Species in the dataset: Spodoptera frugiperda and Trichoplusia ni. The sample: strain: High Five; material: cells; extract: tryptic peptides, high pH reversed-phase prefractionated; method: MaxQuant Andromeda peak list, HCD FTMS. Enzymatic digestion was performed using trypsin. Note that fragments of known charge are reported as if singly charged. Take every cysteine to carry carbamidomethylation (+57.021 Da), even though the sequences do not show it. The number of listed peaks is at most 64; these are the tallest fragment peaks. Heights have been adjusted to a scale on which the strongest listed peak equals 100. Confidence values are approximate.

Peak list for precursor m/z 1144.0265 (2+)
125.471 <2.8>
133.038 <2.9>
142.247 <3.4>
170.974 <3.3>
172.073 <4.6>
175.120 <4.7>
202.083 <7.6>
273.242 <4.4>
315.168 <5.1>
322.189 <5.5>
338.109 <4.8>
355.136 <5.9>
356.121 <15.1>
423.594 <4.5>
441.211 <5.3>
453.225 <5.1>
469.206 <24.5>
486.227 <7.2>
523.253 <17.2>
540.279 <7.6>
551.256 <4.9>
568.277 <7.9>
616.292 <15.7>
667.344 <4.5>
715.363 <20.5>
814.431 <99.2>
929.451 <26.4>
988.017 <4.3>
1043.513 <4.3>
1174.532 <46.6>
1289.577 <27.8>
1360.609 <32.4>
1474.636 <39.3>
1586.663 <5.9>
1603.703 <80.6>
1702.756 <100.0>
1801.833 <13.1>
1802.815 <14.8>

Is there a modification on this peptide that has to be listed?
Yes. Modification(s): deamidation on N14.

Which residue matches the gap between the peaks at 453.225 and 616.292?
Observed 163.067, residue mass 163.063, matched to tyrosine (Y).

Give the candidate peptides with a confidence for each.
GNSNLVVENADMNN[Deamidated]VVYMFR [near certain, 98%]

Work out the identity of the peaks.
[(175.120, "y1"), (322.189, "y2"), (453.225, "y3"), (616.292, "y4"), (715.363, "y5"), (814.431, "y6"), (929.451, "y7"), (1043.513, "y8"), (1174.532, "y9"), (1289.577, "y10"), (1360.609, "y11"), (1474.636, "y12"), (1603.703, "y13"), (1702.756, "y14"), (1801.833, "y15"), (172.073, "b2"), (486.227, "b5"), (1586.663, "y13-NH3"), (355.136, "b4-H2O"), (356.121, "b4-NH3"), (469.206, "b5-NH3"), (568.277, "b6-NH3"), (667.344, "b7-NH3"), (202.083, "internal NS"), (315.168, "internal SNL")]

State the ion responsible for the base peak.
The peak at m/z 1702.756 belongs to y14, i.e. the last 14 residues (VENADMNNVVYMFR), charge 1+.

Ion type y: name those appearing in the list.
y1, y2, y3, y4, y5, y6, y7, y8, y9, y10, y11, y12, y13, y14 and y15.